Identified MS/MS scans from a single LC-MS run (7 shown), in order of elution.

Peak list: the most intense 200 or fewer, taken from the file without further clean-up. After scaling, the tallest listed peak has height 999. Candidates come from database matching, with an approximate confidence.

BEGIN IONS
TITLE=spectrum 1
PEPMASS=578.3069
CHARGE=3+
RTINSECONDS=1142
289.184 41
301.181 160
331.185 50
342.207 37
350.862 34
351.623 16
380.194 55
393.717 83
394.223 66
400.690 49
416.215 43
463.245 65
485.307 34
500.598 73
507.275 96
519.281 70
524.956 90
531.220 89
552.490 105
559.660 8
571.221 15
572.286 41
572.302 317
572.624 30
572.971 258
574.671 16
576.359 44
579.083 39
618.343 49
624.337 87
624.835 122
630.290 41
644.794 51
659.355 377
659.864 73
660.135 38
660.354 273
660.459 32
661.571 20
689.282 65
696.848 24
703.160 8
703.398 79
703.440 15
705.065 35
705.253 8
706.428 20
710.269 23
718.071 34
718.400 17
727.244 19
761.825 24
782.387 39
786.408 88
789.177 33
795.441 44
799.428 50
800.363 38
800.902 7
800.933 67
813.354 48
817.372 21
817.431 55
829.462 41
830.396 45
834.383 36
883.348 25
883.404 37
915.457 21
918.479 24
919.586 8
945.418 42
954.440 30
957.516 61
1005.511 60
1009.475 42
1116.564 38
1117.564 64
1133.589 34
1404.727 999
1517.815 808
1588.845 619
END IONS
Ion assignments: y6 703.398, y7 817.431, y8 918.479, y9 1005.511, y10 1133.589, y12 2+ 659.355, y13 1404.727, y14 1517.815, y15 1588.845, b5 416.215, y7-H2O 799.428, y10-NH3 1116.564, y15-NH3 2+ 786.408, p-H2O 3+ 572.302
Best hit: GSALSALQSTNEEIGKK
Certainty: 99%
Modified residues: none
Elemental formula: C72H125N21O28
Calculated monoisotopic mass: 1731.9003 Da
Error: -0.8 ppm
Matched intensity: 51%
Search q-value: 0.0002

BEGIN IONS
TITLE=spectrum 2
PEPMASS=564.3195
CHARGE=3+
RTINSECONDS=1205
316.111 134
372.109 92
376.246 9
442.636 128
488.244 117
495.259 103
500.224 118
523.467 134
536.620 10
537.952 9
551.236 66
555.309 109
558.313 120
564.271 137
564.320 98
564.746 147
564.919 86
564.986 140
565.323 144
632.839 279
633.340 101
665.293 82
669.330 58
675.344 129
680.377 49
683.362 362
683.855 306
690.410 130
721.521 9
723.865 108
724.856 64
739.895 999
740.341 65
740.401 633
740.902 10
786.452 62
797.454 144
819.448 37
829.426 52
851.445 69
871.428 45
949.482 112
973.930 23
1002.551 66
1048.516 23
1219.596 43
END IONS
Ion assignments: y6 690.410, y7 819.448, y11 2+ 632.839, y12 2+ 683.362, p-H2O 3+ 558.313, p 3+ 564.320, y11 2+ iso1 633.340
Best hit: VLITSTKEESLTIEK
Certainty: 90%
Modified residues: none
Elemental formula: C74H131N17O27
Calculated monoisotopic mass: 1689.9400 Da
Error: -2.0 ppm
Matched intensity: 19%
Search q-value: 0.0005

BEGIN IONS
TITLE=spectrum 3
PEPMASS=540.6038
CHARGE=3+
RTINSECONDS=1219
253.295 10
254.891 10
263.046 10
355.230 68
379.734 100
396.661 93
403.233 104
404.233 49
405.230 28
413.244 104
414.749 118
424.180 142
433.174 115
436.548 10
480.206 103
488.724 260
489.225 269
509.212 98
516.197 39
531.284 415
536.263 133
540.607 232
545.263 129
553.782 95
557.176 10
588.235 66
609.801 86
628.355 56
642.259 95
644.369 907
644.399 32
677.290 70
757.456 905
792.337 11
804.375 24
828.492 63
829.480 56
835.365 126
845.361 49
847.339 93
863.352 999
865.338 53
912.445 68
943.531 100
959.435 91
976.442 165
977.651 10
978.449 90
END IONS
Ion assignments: y3 403.233, y4 531.284, y5 644.369, y6 757.456, y7 828.492, y7 2+ 414.749, y8 943.531, b6 677.290, b7 2+ 396.661, b8 863.352, b9 976.442, b9 2+ 488.724, b10 2+ 545.263, b9-CH4SO 912.445, b9-NH3 2+ 480.206, b10-H2O 2+ 536.263, p 3+ 540.607, internal LLQ 355.230, y3 iso1 404.233, b9 2+ iso1 489.225
Best hit: M(ox)KASQDDALLQLDR
Certainty: 90%
Modified residues: oxidation on M1
Elemental formula: C66H114N20O25S
Calculated monoisotopic mass: 1618.7985 Da
Error: -5.5 ppm
Matched intensity: 75%
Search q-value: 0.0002

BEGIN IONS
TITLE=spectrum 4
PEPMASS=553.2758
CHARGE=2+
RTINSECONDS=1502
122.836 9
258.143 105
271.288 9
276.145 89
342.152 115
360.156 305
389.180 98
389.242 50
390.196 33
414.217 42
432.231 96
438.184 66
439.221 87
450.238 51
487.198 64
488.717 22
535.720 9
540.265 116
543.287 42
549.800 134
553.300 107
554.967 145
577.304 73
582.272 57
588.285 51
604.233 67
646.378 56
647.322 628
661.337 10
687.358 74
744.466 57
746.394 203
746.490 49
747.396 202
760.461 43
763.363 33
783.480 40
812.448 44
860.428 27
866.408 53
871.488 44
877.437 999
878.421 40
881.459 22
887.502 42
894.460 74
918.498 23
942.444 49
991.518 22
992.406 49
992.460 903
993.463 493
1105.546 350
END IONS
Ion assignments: y3 389.242, y5 647.322, y6 746.394, y7 877.437, y7 2+ 439.221, y8 992.460, b3 360.156, y2-H2O 258.143, b3-H2O 342.152, p 1105.546, y8 iso1 993.463
Best hit: IDMVEELEK
Certainty: 99%
Modified residues: none
Elemental formula: C47H80N10O18S
Calculated monoisotopic mass: 1104.5373 Da
Error: -0.2 ppm
Matched intensity: 64%
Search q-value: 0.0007

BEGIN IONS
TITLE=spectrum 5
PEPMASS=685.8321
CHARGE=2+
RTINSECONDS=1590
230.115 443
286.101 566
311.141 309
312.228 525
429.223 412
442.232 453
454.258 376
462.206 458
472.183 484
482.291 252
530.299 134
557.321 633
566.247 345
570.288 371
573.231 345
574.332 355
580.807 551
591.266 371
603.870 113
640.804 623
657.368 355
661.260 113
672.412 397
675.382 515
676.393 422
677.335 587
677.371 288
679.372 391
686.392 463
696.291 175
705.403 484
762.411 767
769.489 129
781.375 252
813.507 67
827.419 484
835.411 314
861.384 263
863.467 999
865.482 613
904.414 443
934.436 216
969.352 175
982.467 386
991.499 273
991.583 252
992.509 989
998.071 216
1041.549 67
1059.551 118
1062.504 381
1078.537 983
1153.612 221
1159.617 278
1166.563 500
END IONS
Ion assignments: y6 675.382, y7 762.411, y8 863.467, y9 992.509, y11 1166.563, b7 696.291, y10-NH3 1062.504
Best hit: GFSSETSPLNFGK
Certainty: 90%
Modified residues: none
Elemental formula: C61H91N15O21
Calculated monoisotopic mass: 1369.6514 Da
Error: -1.3 ppm
Matched intensity: 20%
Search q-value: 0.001

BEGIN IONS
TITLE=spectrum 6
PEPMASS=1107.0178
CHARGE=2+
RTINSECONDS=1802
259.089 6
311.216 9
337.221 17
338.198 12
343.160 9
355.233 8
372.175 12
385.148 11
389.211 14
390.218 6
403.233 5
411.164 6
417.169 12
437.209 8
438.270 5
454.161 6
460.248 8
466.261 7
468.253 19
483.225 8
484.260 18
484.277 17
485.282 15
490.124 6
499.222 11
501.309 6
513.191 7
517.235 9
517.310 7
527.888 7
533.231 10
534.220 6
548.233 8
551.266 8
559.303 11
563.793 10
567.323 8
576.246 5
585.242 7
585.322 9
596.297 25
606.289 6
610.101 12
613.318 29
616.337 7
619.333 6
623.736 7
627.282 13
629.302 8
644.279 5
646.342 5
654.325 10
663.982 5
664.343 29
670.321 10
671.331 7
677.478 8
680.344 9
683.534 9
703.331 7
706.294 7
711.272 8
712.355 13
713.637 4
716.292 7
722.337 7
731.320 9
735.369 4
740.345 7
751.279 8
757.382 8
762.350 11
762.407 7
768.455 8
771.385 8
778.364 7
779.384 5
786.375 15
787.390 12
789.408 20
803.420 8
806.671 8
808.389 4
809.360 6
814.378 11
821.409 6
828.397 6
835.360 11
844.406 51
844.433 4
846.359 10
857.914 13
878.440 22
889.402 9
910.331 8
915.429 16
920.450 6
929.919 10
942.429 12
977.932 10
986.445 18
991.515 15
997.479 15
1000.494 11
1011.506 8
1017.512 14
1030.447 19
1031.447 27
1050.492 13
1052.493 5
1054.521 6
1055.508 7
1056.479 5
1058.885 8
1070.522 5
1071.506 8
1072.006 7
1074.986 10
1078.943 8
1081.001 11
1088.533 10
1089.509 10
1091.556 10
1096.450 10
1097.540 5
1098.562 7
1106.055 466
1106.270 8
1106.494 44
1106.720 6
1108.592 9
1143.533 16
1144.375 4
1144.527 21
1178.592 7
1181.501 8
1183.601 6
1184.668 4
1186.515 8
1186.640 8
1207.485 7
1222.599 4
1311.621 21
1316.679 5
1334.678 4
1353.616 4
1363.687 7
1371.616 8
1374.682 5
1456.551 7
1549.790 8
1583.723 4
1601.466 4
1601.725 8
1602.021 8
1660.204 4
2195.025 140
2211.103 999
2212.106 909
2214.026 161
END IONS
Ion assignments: y3 389.211, y4 460.248, y6 786.375, y7 915.429, y8 1030.447, y9 1143.533, y17 2+ 986.445, b3 355.233, b4 484.277, b5 613.318, b7 757.382, b8 844.406, y5-NH3 606.289, y17-NH3 2+ 977.932, b3-H2O 337.221, b4-H2O 466.261, b5-NH3 596.297, b7-NH3 740.345, b10-H2O 1052.493, a5 585.322, y3 iso1 390.218, y9 iso1 1144.527
Best hit: QILEEGSSPEIDEYYADVR
Certainty: 90%
Modified residues: none
Elemental formula: C96H145N23O37
Calculated monoisotopic mass: 2212.0172 Da
Error: +1.7 ppm
Matched intensity: 8%
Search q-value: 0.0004
Probably mixed in: LGEHNIDVLEGNEQFINAAK, 2+, precursor 1106.06. Ions: y4 403.233, b6 664.343, b8 878.440, b9 991.515, y10 1091.556

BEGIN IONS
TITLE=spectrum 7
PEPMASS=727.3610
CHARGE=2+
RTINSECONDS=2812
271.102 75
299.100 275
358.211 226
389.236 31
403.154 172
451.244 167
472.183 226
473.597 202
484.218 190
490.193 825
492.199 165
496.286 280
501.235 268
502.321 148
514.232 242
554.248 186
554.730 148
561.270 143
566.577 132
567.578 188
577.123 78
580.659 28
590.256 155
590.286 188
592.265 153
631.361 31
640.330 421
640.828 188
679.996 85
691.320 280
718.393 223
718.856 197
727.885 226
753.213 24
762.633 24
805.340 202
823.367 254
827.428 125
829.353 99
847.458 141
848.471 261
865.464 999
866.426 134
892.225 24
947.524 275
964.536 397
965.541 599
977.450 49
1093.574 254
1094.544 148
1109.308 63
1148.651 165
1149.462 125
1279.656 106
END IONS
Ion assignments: y3 389.236, y4 502.321, y5 631.361, y6 718.393, y7 865.464, y8 964.536, y9 1093.574, y10 1279.656, y10 2+ 640.330, b4 490.193, b7 823.367, y7-H2O 847.458, b4-H2O 472.183, b7-H2O 805.340, p-NH3 2+ 718.856, y10 2+ iso1 640.828
Best hit: SSWEVFSEILEK
Certainty: 99%
Modified residues: none
Elemental formula: C67H100N14O22
Calculated monoisotopic mass: 1452.7137 Da
Error: -4.3 ppm
Matched intensity: 42%
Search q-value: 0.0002

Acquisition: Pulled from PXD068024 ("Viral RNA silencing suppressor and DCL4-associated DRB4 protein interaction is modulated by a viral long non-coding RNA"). Species: Nicotiana benthamiana. Sample conditions: material: leaf; treatment: TurboID-EYFP-p14 (bait); extract: streptavidin enrichment of biotinylated proteins; dose: 200 µM biotin; time: 40 h post-infiltration plus 6 h biotin; method: timsTOF Pro 2, DDA. Digestion protease: trypsin.